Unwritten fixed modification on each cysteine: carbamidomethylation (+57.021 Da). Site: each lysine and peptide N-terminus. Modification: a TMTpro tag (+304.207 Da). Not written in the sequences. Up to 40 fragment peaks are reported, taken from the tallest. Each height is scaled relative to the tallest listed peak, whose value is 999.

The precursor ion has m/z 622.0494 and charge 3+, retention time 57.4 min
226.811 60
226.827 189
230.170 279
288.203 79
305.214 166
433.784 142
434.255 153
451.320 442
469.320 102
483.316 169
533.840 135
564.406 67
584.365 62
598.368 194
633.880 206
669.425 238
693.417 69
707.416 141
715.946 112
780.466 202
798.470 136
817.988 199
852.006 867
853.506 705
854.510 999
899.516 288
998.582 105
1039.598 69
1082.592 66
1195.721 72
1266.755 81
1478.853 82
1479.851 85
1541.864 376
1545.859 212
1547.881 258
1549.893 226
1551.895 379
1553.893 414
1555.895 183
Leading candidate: EKVTEAFK
Confidence: 99%
Modified residues: only the fixed ones | Mass error: -1.3 ppm | Explained intensity: 33% | Bond coverage: 7 of 7 | Protein: Succinate--CoA ligase [ADP-forming] subunit beta (sucC, Q6MGW1) | Residues the ladder does not order: none
Matched peaks:
| m/z | ion |
|---|---|
| 305.21 | cleaved tag |
| 433.78 | b2(2+) |
| 434.26 | b1 |
| 451.32 | y1 |
| 483.32 | b3(2+) |
| 533.84 | b4(2+) |
| 598.37 | b5(2+) |
| 633.88 | b6(2+) |
| 669.43 | y3 |
| 707.42 | b7(2+) |
| 715.95 | y7(2+) |
| 780.47 | y4-H2O |
| 798.47 | y4 |
| 899.52 | y5 |
| 998.58 | y6 |
| 1195.72 | b5 |
| 1266.76 | b6 |

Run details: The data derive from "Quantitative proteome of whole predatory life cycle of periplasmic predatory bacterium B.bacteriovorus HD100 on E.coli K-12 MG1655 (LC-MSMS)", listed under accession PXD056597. Material from Bdellovibrio bacteriovorus HD100 was analysed. The study measures the proteome of the predatory bacterium Bdellovibrio bacteriovorus HD100 across its whole predatory life cycle on Escherichia coli K-12 MG1655 prey, sampling from 15 min to 7 h after mixing, plus attack-phase predator and prey-only controls. Each biological replicate (five in total) was TMTpro 18-plex labelled with a pooled reference, then fractionated at high pH before LC-MS/MS. Sample conditions: strain: HD100 and K-12 MG1655; material: cell pellet; genotype: wild type; medium: Ca/HEPES buffer. Digestion protease: trypsin. MS/MS acquired on Orbitrap Fusion Lumos.